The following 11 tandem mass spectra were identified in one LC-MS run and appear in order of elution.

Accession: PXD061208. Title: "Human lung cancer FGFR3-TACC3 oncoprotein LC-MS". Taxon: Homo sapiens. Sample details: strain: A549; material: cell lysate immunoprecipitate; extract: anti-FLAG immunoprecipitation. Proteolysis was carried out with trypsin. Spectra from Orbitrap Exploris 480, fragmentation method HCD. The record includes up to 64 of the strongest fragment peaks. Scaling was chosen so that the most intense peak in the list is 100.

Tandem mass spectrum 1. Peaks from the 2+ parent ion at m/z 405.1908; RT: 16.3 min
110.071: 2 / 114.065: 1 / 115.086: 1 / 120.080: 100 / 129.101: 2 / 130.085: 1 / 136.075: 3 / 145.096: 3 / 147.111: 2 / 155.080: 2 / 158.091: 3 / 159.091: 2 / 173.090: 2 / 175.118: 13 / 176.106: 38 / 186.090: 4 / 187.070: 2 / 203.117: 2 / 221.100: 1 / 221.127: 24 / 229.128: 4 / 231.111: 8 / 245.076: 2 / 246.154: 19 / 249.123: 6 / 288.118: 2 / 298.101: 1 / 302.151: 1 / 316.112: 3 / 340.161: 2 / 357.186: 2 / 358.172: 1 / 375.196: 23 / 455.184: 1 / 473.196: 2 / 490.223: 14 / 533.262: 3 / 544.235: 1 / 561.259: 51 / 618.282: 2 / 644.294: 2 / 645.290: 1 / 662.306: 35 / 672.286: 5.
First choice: FTADEAR
Est. probability: 0.99
Fragment assignments:
immonium F 120.08
internal-TA-CO 145.10
internal-TA-H2O 155.08
y1-NH3 158.09
internal-TA 173.09
y1 175.12
internal-AD 187.07
a2 221.13
y2-NH3 229.13
b2-H2O 231.11
internal-DE 245.08
y2 246.15
b2 249.12
internal-TAD 288.12
internal-ADE-H2O 298.10
b3-H2O 302.15
internal-ADE 316.11
y3-H2O 357.19
y3-NH3 358.17
y3 375.20
y4-NH3 473.20
y4 490.22
y5-NH3 544.24
y5 561.26
y6-H2O 644.29
y6 662.31

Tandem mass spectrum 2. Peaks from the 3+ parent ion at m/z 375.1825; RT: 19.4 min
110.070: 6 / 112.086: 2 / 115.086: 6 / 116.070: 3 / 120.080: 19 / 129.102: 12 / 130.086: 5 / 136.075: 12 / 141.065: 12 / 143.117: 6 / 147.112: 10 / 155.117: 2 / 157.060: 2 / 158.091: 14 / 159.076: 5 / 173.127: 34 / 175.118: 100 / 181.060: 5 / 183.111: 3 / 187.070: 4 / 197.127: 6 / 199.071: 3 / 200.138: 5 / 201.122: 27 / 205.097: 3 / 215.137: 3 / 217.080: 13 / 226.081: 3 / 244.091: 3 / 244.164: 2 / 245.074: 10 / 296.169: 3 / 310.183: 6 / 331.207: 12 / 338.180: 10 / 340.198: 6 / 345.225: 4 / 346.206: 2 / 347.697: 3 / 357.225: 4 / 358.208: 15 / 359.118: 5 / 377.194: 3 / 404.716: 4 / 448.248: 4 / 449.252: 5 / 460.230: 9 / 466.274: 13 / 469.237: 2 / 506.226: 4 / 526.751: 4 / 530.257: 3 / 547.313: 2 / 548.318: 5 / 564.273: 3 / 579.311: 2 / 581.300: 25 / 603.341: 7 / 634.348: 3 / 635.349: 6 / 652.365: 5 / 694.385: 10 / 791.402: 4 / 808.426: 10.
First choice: ADENIDKYR
Est. probability: 0.99
Fragment assignments:
immonium R-NH3 112.09
immonium Y 136.08
y1-NH3 158.09
a2 159.08
y1 175.12
b2 187.07
internal-DE-CO 217.08
internal-EN-H2O 226.08
internal-EN 244.09
internal-DE 245.07
y2 338.18
y5++ 347.70
internal-DEN 359.12
y6++ 404.72
y3-NH3 449.25
y7-H2O++ 460.23
y3 466.27
y7++ 469.24
y8++ 526.75
y4-NH3 564.27
y4 581.30
y5 694.39
y6-NH3 791.40
y6 808.43

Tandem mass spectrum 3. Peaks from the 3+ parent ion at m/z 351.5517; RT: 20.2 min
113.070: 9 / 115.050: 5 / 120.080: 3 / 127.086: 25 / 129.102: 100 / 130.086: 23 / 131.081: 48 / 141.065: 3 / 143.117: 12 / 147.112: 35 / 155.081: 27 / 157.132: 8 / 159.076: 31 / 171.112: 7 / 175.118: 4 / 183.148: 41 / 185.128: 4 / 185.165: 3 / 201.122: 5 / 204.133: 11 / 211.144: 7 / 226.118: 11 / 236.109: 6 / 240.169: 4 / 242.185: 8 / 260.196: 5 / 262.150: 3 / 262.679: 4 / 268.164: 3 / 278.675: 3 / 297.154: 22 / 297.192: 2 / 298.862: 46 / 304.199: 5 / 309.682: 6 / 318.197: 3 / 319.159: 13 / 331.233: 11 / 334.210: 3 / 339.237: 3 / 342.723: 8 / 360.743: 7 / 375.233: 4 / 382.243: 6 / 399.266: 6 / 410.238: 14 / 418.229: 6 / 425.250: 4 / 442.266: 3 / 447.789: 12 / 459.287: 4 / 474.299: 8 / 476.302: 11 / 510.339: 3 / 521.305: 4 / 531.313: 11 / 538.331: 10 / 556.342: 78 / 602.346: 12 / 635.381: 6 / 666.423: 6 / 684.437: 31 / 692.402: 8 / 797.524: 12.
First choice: TGPIKPQAIK
Est. probability: 0.99
Fragment assignments:
y1-H2O 129.10
y1-NH3 130.09
a2 131.08
b2-H2O 141.07
y1 147.11
b2 159.08
y2-H2O 242.19
y2 260.20
internal-GPI 268.16
y5++ 278.68
internal-PQA 297.15
y8+++ 298.86
y3 331.23
y6-NH3++ 334.21
internal-PIK 339.24
y6++ 342.72
y7++ 399.27
internal-PQAI 410.24
internal-KPQA 425.25
y4-NH3 442.27
y8++ 447.79
y4 459.29
y9++ 476.30
y5 556.34
internal-PIKPQA 635.38
y6 684.44
y7 797.52

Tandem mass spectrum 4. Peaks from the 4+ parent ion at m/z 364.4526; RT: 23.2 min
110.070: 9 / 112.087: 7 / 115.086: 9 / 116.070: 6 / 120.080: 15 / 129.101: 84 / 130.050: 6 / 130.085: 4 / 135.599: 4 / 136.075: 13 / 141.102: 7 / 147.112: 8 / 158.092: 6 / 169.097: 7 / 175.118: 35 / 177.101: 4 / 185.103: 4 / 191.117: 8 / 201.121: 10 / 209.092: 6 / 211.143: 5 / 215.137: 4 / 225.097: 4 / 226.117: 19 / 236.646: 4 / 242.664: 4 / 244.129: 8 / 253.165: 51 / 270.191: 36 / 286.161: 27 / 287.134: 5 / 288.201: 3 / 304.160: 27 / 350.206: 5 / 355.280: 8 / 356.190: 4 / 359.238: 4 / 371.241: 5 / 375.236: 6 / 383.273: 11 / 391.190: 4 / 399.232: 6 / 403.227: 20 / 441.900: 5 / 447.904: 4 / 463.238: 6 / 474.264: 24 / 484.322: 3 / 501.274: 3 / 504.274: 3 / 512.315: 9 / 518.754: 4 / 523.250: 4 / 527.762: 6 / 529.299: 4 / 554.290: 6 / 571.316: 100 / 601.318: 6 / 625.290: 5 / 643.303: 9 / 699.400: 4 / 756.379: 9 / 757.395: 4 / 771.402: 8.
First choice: LRLEEDKPAVER
Est. probability: 0.99
Fragment assignments:
immonium R-NH3 112.09
b2++ 135.60
internal-PA-CO 141.10
y1-NH3 158.09
internal-PA 169.10
y1 175.12
internal-DK 244.13
b2-NH3 253.17
b2 270.19
y5++ 286.16
y2-NH3 287.13
y2 304.16
y6++ 350.21
a3 355.28
b3 383.27
internal-RLE 399.23
y3 403.23
y11+++ 447.90
y8-H2O++ 463.24
y4 474.26
a4 484.32
b4 512.32
y9-H2O++ 527.76
y5-NH3 554.29
y5 571.32
b6 756.38

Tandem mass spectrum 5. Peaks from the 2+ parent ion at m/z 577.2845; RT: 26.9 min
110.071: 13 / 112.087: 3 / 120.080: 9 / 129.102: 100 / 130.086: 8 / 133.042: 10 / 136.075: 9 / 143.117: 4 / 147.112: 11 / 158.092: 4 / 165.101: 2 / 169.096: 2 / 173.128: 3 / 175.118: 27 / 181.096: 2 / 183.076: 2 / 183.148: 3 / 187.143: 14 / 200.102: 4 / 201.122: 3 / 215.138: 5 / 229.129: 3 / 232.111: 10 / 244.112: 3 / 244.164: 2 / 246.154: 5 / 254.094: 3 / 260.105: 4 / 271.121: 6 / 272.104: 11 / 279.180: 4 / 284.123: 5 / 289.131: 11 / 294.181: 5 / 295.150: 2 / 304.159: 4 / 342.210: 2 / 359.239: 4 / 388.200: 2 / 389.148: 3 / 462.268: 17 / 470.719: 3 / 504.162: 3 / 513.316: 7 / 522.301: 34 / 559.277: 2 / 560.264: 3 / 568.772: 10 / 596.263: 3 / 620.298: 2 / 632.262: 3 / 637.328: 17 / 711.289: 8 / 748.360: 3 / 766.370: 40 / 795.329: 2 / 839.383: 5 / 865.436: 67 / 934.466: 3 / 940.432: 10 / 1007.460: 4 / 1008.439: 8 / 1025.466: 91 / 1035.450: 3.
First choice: KC[Carbamidomethyl]VEDYLAR
Est. probability: 0.99
Fragment assignments:
immonium R-NH3 112.09
immonium C(cam) 133.04
immonium Y 136.08
y1-NH3 158.09
y1 175.12
y2-NH3 229.13
internal-C[Carbamidomethyl]V-CO 232.11
y2 246.15
internal-C[Carbamidomethyl]V 260.11
b2-H2O 271.12
b2-NH3 272.10
b2 289.13
y3-NH3 342.21
y3 359.24
b3 388.20
internal-C[Carbamidomethyl]VE 389.15
y4 522.30
precursor-NH3++ 568.77
y5-NH3 620.30
b5 632.26
y5 637.33
y6-H2O 748.36
y6 766.37
b6 795.33
y7 865.44
y8-H2O 1007.46
y8-NH3 1008.44
y8 1025.47

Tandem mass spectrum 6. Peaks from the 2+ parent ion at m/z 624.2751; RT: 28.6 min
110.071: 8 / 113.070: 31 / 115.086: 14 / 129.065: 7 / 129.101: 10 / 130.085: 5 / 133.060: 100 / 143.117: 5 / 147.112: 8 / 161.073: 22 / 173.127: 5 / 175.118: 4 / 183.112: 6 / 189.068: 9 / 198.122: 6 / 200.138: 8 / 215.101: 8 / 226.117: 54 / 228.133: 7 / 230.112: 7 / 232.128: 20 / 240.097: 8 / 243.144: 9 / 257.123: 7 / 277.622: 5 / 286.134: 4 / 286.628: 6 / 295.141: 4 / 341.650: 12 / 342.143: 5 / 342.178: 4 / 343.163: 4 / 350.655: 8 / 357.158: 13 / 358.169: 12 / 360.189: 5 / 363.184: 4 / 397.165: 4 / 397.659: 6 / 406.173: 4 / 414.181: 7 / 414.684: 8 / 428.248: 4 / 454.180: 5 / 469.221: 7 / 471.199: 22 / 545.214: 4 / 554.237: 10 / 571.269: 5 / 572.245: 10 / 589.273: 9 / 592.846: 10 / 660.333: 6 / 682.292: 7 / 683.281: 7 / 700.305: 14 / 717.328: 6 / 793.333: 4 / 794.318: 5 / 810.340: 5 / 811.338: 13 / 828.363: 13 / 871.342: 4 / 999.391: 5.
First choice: GMPQMNTQQVN
Est. probability: 0.99
Fragment assignments:
y1 133.06
a2 161.07
b2 189.07
y2-NH3 215.10
y2 232.13
y3-NH3 343.16
internal-MPQ 357.16
internal-TQQ 358.17
y3 360.19
b4 414.18
internal-PQMN 471.20
b5 545.21
y5-H2O 571.27
internal-PQMNT 572.25
internal-PQMNTQ 700.31
b8-NH3 871.34
b9-NH3 999.39

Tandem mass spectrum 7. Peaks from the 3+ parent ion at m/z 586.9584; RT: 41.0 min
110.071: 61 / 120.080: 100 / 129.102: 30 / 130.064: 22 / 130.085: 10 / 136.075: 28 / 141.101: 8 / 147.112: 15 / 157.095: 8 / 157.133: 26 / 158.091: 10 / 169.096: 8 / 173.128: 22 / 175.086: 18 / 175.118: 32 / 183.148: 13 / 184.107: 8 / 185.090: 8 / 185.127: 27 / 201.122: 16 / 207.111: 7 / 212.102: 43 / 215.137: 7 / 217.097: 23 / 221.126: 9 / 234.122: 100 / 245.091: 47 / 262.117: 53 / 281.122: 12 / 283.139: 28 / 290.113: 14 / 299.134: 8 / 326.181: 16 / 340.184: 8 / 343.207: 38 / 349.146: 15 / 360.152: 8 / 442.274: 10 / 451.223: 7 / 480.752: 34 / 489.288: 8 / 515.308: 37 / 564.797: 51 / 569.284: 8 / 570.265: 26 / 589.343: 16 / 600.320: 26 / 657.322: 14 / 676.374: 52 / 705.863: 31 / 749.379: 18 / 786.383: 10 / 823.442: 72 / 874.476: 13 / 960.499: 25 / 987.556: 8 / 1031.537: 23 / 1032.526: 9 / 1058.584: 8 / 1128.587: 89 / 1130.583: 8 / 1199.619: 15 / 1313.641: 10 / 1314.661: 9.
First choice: NFSPNAPAHFSFVPAR
Est. probability: 0.99
Fragment assignments:
immonium H 110.07
immonium F 120.08
internal-AP-CO 141.10
internal-SP-CO 157.10
y1-NH3 158.09
internal-AP 169.10
y1 175.12
internal-PN-CO 184.11
internal-SP 185.09
internal-PN 212.10
a2 234.12
b2-NH3 245.09
b2 262.12
internal-SPN-H2O 281.12
internal-PNA 283.14
internal-SPN 299.13
y3-NH3 326.18
y3 343.21
b3 349.15
y4 442.27
y8++ 480.75
y10++ 564.80
y5 589.34
y11++ 600.32
y6 676.37
y13++ 705.86
y14++ 749.38
y7 823.44
y8 960.50
y9 1031.54
y10 1128.59
y11 1199.62

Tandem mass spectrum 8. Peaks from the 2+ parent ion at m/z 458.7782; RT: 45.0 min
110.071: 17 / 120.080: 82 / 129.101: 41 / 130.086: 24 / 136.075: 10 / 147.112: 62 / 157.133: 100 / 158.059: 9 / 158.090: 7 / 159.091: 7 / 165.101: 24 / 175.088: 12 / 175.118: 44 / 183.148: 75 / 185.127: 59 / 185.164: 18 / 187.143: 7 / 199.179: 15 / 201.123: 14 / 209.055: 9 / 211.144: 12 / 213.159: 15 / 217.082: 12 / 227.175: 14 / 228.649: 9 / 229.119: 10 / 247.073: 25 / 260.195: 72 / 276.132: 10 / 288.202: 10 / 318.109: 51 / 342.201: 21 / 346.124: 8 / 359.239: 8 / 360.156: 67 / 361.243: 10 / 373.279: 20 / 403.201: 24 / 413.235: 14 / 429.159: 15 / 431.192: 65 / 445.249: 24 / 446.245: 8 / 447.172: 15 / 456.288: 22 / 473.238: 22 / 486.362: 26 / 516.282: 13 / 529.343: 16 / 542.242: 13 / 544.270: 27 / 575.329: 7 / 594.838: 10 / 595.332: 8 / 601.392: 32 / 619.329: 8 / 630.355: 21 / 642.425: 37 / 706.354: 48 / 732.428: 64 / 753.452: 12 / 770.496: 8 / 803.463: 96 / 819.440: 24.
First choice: IAMDLILK
Est. probability: 0.99
Fragment assignments:
y1-H2O 129.10
y1-NH3 130.09
y1 147.11
a2 157.13
b2 185.13
y2 260.20
internal-AMD 318.11
internal-DLI 342.20
internal-MDL 360.16
y3 373.28
a4 403.20
b4 431.19
internal-MDLI 473.24
y4 486.36
y5 601.39
y6 732.43
y7 803.46

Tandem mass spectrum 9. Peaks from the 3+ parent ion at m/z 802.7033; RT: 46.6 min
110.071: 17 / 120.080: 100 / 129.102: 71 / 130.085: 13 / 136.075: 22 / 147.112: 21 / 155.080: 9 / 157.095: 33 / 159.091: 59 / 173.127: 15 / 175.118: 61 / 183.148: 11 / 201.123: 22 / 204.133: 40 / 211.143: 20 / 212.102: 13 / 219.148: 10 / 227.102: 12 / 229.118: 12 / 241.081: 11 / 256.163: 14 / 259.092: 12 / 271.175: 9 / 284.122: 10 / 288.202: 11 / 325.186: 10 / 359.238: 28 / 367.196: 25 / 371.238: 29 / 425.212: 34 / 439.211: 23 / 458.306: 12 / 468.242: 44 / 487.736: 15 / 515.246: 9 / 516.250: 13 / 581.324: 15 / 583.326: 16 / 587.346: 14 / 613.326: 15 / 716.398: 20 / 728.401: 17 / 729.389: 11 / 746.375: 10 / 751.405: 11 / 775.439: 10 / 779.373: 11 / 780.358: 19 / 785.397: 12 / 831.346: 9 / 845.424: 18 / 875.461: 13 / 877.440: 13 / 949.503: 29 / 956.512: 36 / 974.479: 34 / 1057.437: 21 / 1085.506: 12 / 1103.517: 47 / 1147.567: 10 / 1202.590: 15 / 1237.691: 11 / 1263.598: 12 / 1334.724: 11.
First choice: QLGDSSGEGPEFVEEEEEVALR
Est. probability: 0.90
Fragment assignments:
immonium F 120.08
y1 175.12
a3 271.18
internal-EGP 284.12
y2 288.20
y3 359.24
y4 458.31
y8++ 487.74
y5 587.35
y6 716.40
y13-H2O++ 779.37
b9 831.35
y7 845.42
y8 974.48
b11 1057.44
y9-H2O 1085.51
y9 1103.52
y10 1202.59

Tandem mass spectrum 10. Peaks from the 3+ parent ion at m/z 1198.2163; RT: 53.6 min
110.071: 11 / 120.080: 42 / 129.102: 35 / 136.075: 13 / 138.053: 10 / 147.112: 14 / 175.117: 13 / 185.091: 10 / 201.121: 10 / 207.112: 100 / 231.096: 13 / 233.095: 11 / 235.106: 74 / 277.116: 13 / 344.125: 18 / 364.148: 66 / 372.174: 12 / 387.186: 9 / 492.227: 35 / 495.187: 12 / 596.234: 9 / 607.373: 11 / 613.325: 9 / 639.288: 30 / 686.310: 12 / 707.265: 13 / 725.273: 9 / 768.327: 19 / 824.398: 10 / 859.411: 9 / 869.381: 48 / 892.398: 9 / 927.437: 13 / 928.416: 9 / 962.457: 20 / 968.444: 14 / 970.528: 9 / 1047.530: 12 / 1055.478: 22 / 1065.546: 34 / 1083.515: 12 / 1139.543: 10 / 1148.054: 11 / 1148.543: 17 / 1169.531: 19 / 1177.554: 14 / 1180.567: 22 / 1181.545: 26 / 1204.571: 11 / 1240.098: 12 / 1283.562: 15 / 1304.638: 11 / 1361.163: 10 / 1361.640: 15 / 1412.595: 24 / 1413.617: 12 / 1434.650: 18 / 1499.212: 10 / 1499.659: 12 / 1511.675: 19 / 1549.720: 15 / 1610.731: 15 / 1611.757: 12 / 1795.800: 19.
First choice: SFEMTEFNQALEEIKGQVVENNSVTEFSEEK
Est. probability: 0.99
Fragment assignments:
immonium F 120.08
y1-H2O 129.10
y1 147.11
internal-VT 201.12
a2 207.11
internal-TE 231.10
internal-MT 233.10
b2 235.11
internal-FE 277.12
b3 364.15
internal-LEE 372.17
y3-H2O 387.19
y4 492.23
b4 495.19
b5 596.23
y5 639.29
b6-H2O 707.27
b6 725.27
y6 768.33
y7 869.38
y17++ 962.46
y8 968.44
y9 1055.48
y19++ 1083.52
y20-NH3++ 1139.54
y20++ 1148.05
y10 1169.53
y21++ 1204.57
y22++ 1240.10
y11 1283.56
y24++ 1361.16
y12 1412.60
y26++ 1499.21
y13 1511.68
y27++ 1549.72
y14 1610.73
y16 1795.80

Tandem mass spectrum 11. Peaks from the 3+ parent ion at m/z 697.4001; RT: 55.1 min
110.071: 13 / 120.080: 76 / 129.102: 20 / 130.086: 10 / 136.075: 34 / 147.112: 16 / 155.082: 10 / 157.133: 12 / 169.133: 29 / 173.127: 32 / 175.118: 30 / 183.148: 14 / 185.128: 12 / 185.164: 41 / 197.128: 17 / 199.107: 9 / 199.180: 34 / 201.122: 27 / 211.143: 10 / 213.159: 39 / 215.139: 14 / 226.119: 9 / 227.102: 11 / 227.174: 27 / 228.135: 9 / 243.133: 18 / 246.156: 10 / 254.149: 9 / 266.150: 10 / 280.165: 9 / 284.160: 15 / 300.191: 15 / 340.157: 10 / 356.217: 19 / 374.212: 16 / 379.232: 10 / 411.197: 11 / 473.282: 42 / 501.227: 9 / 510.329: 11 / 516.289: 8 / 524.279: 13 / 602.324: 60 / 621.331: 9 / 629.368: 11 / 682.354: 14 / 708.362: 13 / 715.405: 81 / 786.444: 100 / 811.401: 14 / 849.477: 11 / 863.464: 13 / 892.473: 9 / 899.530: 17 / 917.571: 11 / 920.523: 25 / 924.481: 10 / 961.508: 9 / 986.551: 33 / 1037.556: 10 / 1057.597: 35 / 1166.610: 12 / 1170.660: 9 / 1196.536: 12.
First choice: VLSPLPAGNALASLALEVQAR
Est. probability: 0.99
Fragment assignments:
internal-AL-CO 157.13
internal-LS-CO 173.13
y1 175.12
internal-PL-CO 183.15
internal-AL 185.13
a2 185.16
internal-LS 201.12
internal-PL 211.14
b2 213.16
internal-LE-CO 215.14
internal-PAG 226.12
internal-VQ 228.14
internal-LE 243.13
y2 246.16
b3 300.19
y3 374.21
b4-H2O 379.23
internal-PAGNA 411.20
y4 473.28
b5 510.33
internal-PAGNAL 524.28
y5 602.32
y6 715.41
y7 786.44
b9 849.48
y8 899.53
b10 920.52
y9 986.55
y10 1057.60